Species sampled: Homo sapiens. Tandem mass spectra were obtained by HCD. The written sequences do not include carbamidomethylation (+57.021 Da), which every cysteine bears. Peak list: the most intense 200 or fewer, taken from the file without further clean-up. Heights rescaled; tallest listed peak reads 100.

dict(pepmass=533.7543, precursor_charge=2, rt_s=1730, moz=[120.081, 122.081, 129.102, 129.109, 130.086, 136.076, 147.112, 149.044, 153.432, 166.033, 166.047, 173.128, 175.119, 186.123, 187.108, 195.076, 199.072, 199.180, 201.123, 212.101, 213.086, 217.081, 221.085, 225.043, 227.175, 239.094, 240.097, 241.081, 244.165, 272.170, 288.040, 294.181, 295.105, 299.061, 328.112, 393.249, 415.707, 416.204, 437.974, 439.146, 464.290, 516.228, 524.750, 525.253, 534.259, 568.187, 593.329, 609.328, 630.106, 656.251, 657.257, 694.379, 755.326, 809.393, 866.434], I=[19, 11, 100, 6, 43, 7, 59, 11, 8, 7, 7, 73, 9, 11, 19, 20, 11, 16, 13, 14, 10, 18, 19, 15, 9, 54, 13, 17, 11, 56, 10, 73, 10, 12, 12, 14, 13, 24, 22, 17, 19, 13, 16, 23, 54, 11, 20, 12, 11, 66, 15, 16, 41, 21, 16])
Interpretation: QEDTEAVFK
Reliability: 99%
Modifications: none | Elemental formula: C46H71N11O18 | Theoretical neutral mass: 1065.4979 Da | Matched intensity: 41% | Cleavages seen: 6 of 8 | Species: Homo sapiens | Stretches of unproven order: Q1-D3
Ion assignments: y1 (147.112), y2 (294.181), y3 (393.249), y4 (464.290), y5 (593.329), y6 (694.379), y1-H2O (129.102), y1-NH3 (130.086), b2-NH3 (241.081), b6-H2O (656.251), b7-H2O (755.326), precursor-H2O++ (524.750), imm F (120.081), b6-H2O 13C (657.257)